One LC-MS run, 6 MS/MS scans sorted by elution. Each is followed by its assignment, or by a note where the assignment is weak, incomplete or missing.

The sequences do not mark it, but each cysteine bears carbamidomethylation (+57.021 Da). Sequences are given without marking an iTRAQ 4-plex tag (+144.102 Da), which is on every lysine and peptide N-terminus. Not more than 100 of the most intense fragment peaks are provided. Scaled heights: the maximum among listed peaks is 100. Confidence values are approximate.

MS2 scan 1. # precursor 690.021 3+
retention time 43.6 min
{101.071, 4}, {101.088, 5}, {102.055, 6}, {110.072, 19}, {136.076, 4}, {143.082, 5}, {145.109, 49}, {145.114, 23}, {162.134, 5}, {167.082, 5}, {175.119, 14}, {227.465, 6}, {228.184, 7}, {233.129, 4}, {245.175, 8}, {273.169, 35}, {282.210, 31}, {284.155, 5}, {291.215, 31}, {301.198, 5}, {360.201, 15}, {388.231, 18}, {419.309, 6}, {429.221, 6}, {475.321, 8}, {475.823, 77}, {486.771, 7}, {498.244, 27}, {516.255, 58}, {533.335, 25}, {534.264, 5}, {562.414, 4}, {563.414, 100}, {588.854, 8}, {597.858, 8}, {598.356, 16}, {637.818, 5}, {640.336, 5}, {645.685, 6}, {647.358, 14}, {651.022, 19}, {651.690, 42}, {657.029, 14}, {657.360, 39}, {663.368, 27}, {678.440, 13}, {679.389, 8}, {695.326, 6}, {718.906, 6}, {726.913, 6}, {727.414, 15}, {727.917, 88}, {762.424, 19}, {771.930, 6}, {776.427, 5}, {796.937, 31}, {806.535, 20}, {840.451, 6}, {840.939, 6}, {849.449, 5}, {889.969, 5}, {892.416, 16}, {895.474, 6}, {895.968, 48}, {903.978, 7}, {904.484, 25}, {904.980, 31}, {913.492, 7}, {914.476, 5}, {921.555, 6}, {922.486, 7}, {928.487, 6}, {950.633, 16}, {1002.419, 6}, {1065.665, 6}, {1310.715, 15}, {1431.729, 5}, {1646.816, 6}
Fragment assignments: 101.071: imm(Q), 102.055: imm(E), 136.076: imm(Y), 145.109: intact tag, 245.175: a1, 273.169: b1, 282.210: y2^2, 291.215: y1, 360.201: b2, 388.231: DK internal, 429.221: b3-H2O, 475.823: y4^2, 516.255: b4-H3PO4, 533.335: y5^2, 563.414: y2, 588.854: y6-H2O^2, 597.858: y6^2, 657.360: parent-H3PO4^3, 678.440: y3, 679.389: y7^2, 718.906: y8-H2O^2, 727.917: y8^2, 762.424: y9-H3PO4^2, 892.416: PYEDKD internal, 950.633: y4, 1065.665: y5
Call: QSSS(ph)PYEDKDKK 0.90; alternatively QSS(ph)SPYEDKDKK 0.05
The site of the modification is ambiguous.
Protein's organism: Mus musculus
Precursor neutral mass: 2067.041 Da
Order not fixed by the main ion series: S3-S4

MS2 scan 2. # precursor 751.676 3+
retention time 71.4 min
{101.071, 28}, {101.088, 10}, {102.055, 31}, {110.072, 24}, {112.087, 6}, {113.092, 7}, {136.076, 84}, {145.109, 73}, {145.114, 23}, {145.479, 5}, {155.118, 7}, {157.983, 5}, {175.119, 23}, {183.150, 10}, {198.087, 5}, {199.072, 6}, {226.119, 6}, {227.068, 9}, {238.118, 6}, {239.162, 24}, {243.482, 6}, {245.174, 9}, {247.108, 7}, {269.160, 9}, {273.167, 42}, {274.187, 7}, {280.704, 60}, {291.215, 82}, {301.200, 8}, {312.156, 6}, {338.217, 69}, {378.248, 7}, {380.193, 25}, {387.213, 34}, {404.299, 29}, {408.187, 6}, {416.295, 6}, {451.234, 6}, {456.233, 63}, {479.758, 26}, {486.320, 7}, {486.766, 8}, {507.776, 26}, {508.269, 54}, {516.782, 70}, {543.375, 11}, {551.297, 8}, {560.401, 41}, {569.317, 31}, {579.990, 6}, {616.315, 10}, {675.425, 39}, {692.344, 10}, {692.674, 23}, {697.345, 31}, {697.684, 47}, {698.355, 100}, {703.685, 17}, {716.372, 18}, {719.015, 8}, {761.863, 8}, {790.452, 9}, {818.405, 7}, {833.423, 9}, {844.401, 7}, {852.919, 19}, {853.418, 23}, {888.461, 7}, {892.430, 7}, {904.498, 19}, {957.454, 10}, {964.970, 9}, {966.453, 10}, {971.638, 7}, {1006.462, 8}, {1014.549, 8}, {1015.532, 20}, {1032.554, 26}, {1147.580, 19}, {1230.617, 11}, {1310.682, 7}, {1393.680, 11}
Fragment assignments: 101.071: imm(Q), 102.055: imm(E), 112.087: imm(R-NH3), 136.076: imm(Y), 145.109: intact tag, 245.174: a1, 273.167: b1, 274.187: y1-NH3, 280.704: y3^2, 291.215: y1, 338.217: y4^2, 387.213: b2, 404.299: y2, 456.233: b3-H3PO4, 507.776: y7-H2O^2, 508.269: y7-NH3^2, 516.782: y7^2, 543.375: y3-NH3, 560.401: y3, 569.317: b4-H3PO4, 675.425: y4, 698.355: b5-H3PO4, 719.015: parent-H3PO4^3, 790.452: y5, 904.498: y6, 1014.549: y7-H2O, 1015.532: y7-NH3, 1032.554: y7, 1147.580: y8, 1230.617: y9-CH4SO, 1393.680: y10-CH4SO
Call: QNS(ph)LEYM(ox)DQNDDRLK 0.95
Protein's organism: Mus musculus
Precursor neutral mass: 2252.006 Da
Order not fixed by the main ion series: S3-M7

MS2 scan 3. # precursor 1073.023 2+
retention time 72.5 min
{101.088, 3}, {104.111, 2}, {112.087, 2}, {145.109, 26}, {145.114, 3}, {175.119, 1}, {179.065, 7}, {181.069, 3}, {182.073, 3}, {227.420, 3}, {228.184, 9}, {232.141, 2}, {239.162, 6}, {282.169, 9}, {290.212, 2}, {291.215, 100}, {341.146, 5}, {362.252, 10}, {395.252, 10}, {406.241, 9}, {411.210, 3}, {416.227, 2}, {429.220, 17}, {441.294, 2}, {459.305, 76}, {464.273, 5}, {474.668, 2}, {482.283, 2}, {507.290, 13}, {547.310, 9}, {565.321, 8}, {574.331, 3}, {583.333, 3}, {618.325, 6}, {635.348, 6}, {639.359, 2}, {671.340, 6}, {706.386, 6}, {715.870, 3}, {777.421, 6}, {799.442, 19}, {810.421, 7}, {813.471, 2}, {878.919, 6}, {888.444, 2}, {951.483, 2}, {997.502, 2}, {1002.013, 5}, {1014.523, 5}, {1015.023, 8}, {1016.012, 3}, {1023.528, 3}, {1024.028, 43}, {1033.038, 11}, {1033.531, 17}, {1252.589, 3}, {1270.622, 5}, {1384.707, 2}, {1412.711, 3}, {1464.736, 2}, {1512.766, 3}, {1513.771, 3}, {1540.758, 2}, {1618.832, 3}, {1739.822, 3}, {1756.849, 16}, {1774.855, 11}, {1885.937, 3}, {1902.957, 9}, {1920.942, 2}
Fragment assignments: 112.087: imm(R-NH3), 145.109: intact tag, 232.141: b1, 291.215: y1, 406.241: y2, 429.220: b3-H3PO4, 507.290: y3, 618.325: y4-NH3, 635.348: y4, 639.359: b5-H3PO4, 671.340: b12-H3PO4^2, 706.386: y5, 777.421: y6, 878.919: b16-H3PO4^2, 1024.028: parent-H3PO4^2, 1252.589: y11, 1270.622: b11-H3PO4, 1412.711: b13-H3PO4, 1540.758: b14-H3PO4, 1618.832: y14, 1756.849: b16-H3PO4
Call: SQS(ph)PLRGGMTEAAQTDK 0.98
Protein's organism: Mus musculus
Precursor neutral mass: 2144.031 Da
Order not fixed by the main ion series: Q2-S3, P4-R6, G7-E11

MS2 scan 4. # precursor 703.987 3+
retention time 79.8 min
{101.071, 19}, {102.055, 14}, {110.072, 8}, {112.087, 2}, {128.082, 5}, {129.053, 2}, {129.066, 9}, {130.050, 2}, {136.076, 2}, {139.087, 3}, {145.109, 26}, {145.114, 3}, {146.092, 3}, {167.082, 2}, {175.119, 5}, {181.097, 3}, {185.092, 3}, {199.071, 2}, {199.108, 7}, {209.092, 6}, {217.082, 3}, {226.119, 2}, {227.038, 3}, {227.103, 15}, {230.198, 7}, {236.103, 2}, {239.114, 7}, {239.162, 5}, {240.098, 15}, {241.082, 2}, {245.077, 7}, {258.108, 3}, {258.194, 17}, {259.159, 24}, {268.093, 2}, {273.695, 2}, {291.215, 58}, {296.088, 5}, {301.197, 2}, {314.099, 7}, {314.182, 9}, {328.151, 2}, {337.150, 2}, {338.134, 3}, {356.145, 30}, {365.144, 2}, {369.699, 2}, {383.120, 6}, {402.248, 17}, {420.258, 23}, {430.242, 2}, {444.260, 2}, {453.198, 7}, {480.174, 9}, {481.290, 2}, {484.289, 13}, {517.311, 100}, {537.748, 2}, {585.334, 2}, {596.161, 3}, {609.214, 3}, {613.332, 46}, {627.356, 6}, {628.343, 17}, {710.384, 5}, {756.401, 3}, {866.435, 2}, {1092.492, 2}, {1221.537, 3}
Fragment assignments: 101.071: imm(Q), 102.055: imm(E), 145.109: intact tag, 167.082: PS-H2O internal, 185.092: PS internal, 199.108: PE-CO internal, 209.092: PE-H2O internal, 217.082: ED-CO internal, 226.119: QP internal, 227.103: PE internal, 230.198: a1, 240.098: EQ-H2O internal, 245.077: ED internal, 258.108: EQ internal, 258.194: b1, 259.159: y3^2, 291.215: y1, 314.182: y4-H2O^2, 338.134: PEE-H2O internal, 356.145: PEE internal, 402.248: y2-H2O, 420.258: y2, 453.198: PEEP internal, 484.289: b3, 517.311: y3, 585.334: a4, 596.161: PSS(ph)ED internal, 613.332: b4, 627.356: y4-H2O, 628.343: y4-NH3, 710.384: b5, 756.401: y5-NH3, 866.435: b7-H3PO4
Call: LPEEPSS(ph)EDEQQPEK 0.60; alternatively LPEEPS(ph)SEDEQQPEK 0.40
The site of the modification is ambiguous.
Protein's organism: Mus musculus
Precursor neutral mass: 2108.939 Da

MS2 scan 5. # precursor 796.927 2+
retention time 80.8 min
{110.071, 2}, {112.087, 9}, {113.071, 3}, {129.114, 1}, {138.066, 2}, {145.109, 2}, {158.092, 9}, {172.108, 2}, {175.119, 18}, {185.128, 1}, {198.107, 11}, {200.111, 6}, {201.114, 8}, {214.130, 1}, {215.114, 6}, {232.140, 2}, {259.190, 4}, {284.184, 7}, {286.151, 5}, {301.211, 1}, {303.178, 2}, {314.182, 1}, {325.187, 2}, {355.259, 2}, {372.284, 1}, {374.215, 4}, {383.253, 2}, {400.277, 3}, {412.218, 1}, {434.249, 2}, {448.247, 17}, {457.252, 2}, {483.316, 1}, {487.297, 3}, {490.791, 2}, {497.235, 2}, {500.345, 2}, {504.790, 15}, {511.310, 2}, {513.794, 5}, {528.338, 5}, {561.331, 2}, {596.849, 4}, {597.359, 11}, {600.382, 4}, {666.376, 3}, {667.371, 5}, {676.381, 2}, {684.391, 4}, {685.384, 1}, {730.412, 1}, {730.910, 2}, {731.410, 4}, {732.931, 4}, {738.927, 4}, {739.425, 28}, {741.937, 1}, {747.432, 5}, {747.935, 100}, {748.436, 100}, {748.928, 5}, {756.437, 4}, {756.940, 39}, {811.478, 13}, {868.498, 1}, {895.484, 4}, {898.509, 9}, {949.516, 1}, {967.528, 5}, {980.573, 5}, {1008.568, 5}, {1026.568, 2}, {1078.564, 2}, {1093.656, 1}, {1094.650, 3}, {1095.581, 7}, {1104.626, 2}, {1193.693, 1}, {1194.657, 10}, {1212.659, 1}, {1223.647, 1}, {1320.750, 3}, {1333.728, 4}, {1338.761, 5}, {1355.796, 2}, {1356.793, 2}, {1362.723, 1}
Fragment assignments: 112.087: imm(R-NH3), 129.114: imm(R), 145.109: intact tag, 158.092: y1-NH3, 175.119: y1, 185.128: LA internal, 214.130: y2-H2O, 215.114: y2-NH3, 232.140: y2, 286.151: y3-NH3, 301.211: b1, 303.178: y3, 325.187: PNL internal, 372.284: a2, 374.215: y4, 383.253: b2-NH3, 400.277: b2, 412.218: SPNL internal, 448.247: b7-H3PO4^2, 487.297: y5, 497.235: b7^2, 500.345: a3, 504.790: b8-H3PO4^2, 511.310: b3-NH3, 528.338: b3, 561.331: b9-H3PO4^2, 596.849: b10-H3PO4^2, 597.359: b4-H3PO4, 600.382: y6, 684.391: b5-H3PO4, 747.935: parent-H3PO4^2, 748.436: parent-H3PO4^2 iso1, 811.478: y8, 895.484: b7-H3PO4, 898.509: y9, 967.528: y10-H3PO4, 1008.568: b8-H3PO4, 1095.581: y11-H3PO4, 1194.657: y12-H3PO4, 1320.750: b12-H3PO4
Call: RVQS(ph)SPNLLAAGR 0.95; alternatively RVQSS(ph)PNLLAAGR 0.05
The site of the modification is ambiguous.
Protein's organism: Mus musculus
Precursor neutral mass: 1591.839 Da
Order not fixed by the main ion series: P6-N7

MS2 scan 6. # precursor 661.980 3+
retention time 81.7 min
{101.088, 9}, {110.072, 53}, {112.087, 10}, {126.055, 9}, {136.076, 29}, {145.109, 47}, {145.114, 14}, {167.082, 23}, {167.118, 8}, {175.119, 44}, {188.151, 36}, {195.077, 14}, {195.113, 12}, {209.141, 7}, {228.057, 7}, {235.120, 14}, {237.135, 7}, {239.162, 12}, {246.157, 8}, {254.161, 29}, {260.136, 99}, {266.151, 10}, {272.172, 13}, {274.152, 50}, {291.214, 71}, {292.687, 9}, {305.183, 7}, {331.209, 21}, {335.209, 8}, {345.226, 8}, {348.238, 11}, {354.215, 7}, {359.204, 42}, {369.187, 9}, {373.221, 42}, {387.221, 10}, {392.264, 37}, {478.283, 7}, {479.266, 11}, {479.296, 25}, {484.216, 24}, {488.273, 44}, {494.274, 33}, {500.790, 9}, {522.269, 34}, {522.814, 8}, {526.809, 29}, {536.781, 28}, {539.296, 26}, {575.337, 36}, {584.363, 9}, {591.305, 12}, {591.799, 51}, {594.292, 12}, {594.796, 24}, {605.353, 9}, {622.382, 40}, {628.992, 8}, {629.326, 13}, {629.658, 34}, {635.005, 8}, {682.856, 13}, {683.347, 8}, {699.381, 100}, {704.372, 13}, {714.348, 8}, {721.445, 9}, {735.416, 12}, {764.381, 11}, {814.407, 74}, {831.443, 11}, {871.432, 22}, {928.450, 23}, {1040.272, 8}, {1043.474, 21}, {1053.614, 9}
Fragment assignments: 112.087: imm(R-NH3), 136.076: imm(Y), 145.109: intact tag, 254.161: PR internal, 260.136: b1, 291.214: y1, 331.209: a2, 359.204: b2, 369.187: PRD internal, 392.264: y2, 479.266: b7-H3PO4^2, 479.296: y3, 484.216: PRDD internal, 494.274: a3, 522.269: b3, 536.781: b8-H3PO4^2, 591.799: y9^2, 594.292: b9-H3PO4^2, 629.326: parent-H3PO4^3, 682.856: y11-H3PO4^2, 699.381: y5, 704.372: b5-H3PO4, 764.381: y12-H3PO4^2, 814.407: y6
Call: DVYLS(ph)PRDDGYSTK 0.99
Precursor neutral mass: 1982.918 Da
Order not fixed by the main ion series: L4-S5, P6-D8, G10-Y11

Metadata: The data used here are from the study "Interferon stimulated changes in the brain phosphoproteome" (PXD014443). This one is from Mus musculus. enzyme=trypsin. MS used: Q Exactive.